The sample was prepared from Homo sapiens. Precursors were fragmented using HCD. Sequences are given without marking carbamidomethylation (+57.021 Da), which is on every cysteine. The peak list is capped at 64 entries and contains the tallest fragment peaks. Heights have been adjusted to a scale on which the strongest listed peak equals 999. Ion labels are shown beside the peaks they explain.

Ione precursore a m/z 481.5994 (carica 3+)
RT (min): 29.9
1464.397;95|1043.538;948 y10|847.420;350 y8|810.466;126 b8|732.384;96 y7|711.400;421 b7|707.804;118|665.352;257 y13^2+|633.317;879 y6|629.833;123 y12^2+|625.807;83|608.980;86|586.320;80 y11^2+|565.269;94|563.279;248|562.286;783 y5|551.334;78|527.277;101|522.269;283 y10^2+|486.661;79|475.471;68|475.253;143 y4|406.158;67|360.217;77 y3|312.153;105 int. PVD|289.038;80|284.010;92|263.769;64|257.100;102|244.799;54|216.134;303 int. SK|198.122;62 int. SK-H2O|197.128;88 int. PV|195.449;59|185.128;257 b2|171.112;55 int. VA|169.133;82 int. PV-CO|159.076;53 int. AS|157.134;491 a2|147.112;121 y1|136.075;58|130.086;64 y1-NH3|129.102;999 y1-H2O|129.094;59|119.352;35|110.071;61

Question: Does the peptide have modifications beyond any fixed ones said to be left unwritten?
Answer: No, none.

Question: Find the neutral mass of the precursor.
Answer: 1441.776 Da, calculated as (m/z − 1.00728) × 3.

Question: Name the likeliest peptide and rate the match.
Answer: LASKPVDVASDNVK, 99%

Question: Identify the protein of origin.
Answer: Trimeric intracellular cation channel type B (TMEM38B, Q9NVV0), residues 270 to 283.

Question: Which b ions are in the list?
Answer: b2, b7 and b8.

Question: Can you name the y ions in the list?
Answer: y1, y3, y4, y5, y6, y7, y8, y10, y11, y12 and y13.

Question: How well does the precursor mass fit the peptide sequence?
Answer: Theory gives m/z 481.5998; the error is then -0.9 ppm.